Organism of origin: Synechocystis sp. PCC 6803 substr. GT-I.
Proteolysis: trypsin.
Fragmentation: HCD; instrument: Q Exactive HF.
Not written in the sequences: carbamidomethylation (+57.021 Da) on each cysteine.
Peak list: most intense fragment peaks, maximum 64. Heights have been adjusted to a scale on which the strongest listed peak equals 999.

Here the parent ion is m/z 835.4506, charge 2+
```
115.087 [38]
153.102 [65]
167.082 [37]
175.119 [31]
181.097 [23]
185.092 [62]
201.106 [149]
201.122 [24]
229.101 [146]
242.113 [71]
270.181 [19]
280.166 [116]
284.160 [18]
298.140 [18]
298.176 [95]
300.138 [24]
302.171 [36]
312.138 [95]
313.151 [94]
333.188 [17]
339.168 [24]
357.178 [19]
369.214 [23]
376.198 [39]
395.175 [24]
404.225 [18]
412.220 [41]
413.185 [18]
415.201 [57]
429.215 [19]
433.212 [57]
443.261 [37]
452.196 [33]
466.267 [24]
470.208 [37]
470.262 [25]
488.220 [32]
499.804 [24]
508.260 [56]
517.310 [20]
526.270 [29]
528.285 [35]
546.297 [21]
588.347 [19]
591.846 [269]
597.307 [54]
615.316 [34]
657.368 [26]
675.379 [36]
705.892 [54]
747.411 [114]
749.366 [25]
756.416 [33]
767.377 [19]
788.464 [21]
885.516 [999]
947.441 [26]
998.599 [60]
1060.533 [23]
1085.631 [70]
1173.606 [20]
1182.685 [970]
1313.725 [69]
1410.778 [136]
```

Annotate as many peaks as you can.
{"175.119": "y1", "333.188": "y3", "404.225": "y4", "517.310": "y5", "588.347": "y6", "675.379": "y7", "788.464": "y8", "885.516": "y9", "443.261": "y9^2", "998.599": "y10", "499.804": "y10^2", "1085.631": "y11", "1182.685": "y12", "591.846": "y12^2", "1313.725": "y13", "657.368": "y13^2", "1410.778": "y14", "705.892": "y14^2", "756.416": "y15^2", "357.178": "b4", "488.220": "b5", "747.411": "y15-H2O^2", "242.113": "b3-H2O", "339.168": "b4-H2O", "470.208": "b5-H2O", "767.377": "b8-H2O", "167.082": "PS-H2O internal", "185.092": "PS internal", "201.106": "PM-CO internal", "201.122": "SI internal", "229.101": "PM internal", "280.166": "PSI-H2O internal", "298.176": "PSI internal", "369.214": "PLSA internal", "413.185": "PMPS internal", "429.215": "MPSI internal", "526.270": "PMPSI internal"}

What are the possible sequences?
ASTPMPSIPLSALASAR (prob. 0.99)

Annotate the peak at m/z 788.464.
The annotation at m/z 788.464 is y8, which stands for the last 8 residues (LSALASAR), charge 1+.

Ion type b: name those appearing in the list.
b4 and b5.

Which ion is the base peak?
m/z 885.516, ion y9, the last 9 residues (PLSALASAR), charge 1+.